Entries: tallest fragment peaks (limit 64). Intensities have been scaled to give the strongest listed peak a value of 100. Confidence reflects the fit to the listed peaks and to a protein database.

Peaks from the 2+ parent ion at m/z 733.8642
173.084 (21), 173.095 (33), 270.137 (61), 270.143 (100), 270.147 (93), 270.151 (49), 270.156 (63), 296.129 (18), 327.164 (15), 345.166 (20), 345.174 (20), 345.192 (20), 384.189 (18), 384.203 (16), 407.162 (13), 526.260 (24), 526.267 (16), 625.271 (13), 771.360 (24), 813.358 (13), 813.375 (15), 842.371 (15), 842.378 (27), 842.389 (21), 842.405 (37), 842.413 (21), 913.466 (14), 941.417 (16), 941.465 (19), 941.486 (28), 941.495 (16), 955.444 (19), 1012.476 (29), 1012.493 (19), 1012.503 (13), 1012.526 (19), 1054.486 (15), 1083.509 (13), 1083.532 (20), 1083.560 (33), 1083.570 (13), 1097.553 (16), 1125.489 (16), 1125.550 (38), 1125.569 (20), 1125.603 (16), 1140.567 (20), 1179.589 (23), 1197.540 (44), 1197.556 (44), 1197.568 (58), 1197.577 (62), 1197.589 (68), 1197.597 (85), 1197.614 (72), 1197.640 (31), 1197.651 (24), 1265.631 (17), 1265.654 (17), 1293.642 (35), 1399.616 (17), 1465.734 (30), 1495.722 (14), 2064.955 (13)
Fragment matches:
173.10	y2
270.14	y3
327.16	y4
384.19	y5
526.26	y7
771.36	b7
842.39	b8
941.47	b9
1012.49	b10
1083.53	b11
1140.57	b12
1197.58	b13
1179.59	b13-H2O
913.47	a9
Call: KPSEEEAAVAAGGPPG
Conf.: 99%
Modifications: none
Share of listed intensity explained: 22%
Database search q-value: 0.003
Source protein: Cytochrome b-245 light chain (CYBA, P13498)
Location: 166-181
Precursor neutral mass: 1465.714 Da

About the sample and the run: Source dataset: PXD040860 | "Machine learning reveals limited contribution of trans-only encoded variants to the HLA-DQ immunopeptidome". In terms of species, the sample is from Homo sapiens. Conditions of this sample: run type: fraction series; strain: IHW09075; material: HLA-homozygous B lymphoblastoid cells; medium: RPMI with 15% fetal bovine serum and sodium pyruvate; extract: HLA-DQ-bound peptides (SPVL3 antibody affinity eluate); fraction: RP-HPLC fraction 16. Enzyme field: none; sample not digested. Acquired on TripleTOF 5600.